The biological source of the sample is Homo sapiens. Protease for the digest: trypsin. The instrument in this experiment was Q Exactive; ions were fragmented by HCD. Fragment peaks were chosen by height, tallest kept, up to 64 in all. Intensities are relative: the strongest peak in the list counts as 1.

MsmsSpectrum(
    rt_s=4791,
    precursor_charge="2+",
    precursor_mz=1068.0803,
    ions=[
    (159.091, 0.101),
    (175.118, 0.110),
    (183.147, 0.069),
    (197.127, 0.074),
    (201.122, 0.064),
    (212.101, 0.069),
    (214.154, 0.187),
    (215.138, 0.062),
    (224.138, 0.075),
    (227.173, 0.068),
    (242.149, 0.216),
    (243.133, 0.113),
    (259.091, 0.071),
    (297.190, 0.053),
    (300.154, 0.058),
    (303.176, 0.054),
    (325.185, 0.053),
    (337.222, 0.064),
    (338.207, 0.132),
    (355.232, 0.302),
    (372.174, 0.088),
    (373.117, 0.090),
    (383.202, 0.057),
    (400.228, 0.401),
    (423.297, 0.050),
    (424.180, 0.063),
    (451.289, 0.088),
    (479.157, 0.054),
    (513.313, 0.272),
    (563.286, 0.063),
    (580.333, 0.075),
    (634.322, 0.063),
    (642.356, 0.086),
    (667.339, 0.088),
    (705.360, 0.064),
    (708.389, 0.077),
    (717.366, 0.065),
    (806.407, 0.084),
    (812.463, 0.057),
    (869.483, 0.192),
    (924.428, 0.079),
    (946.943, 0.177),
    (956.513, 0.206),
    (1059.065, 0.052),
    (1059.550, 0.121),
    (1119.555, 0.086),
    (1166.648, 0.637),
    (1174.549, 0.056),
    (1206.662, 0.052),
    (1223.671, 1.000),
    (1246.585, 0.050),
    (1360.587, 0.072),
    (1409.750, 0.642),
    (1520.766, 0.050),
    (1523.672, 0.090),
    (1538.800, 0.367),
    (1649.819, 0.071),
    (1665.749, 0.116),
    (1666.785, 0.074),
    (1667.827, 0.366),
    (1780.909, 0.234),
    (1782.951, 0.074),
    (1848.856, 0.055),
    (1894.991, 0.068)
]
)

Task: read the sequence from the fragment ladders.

The neutral mass of the precursor (m/z 1068.0803, 2+) is 2134.146 Da.

y ladder as read from the C-terminus, with water plus a proton (19.018) as the base:
y1 175.118: +156.100 = R
y2 303.176: +128.058 = Q
y3 400.228: +97.052 = P
y4 513.313: +113.085 = L/I
y5 642.356: +129.043 = E
y7 812.463: +170.107 = perhaps A + V, or G + L/I (order unknown)
y8 869.483: +57.020 = G
y9 956.513: +87.030 = S
y11 1166.648: +210.135 = perhaps L/I + P (order unknown)
y12 1223.671: +57.023 = G
y13 1409.750: +186.079 = W
y14 1538.800: +129.050 = E
y15 1667.827: +129.027 = E
y16 1780.909: +113.082 = L/I
Going from the last y ion to the whole peptide (MH+): 354.24 = an unread stretch

Series: b; read from: N-terminus; start: a proton (1.007):
b2 242.149: +241.142 = perhaps L/I + Q (order unknown)
b3 355.232: +113.083 = L/I

Putting the steps together: [241.142]LLEEWG[210.135]SG[170.107]ELPQR. This is not a full sequence. Leu and Ile weigh the same, so both are written L.

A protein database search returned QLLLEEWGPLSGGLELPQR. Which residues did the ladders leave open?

- QL: calculated 241.143, observed 241.142
- PL: calculated 210.137, observed 210.135
- GL: calculated 170.106, observed 170.107
The whole peptide comes to 2134.142 Da, against 2134.146 measured.

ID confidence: confident, 99%
What each peak is: {"159.091": "W immonium", "175.118": "y1", "201.122": "internal LS", "214.154": "a2", "215.138": "internal LE-28", "224.138": "b2-18", "227.173": "internal LL", "242.149": "b2", "243.133": "internal LE", "259.091": "internal EE", "300.154": "internal GLE", "303.176": "y2", "337.222": "b3-18", "338.207": "b3-17", "355.232": "b3", "372.174": "internal LEE", "383.202": "y3-17", "400.228": "y3", "451.289": "b4-17", "513.313": "y4", "580.333": "b5-17", "642.356": "y5", "708.389": "b6-18", "812.463": "y7", "869.483": "y8", "956.513": "y9", "1059.065": "precursor-18^2+", "1059.550": "precursor-17^2+", "1166.648": "y11", "1223.671": "y12", "1409.750": "y13", "1520.766": "y14-18", "1538.800": "y14", "1649.819": "y15-18", "1667.827": "y15", "1780.909": "y16"}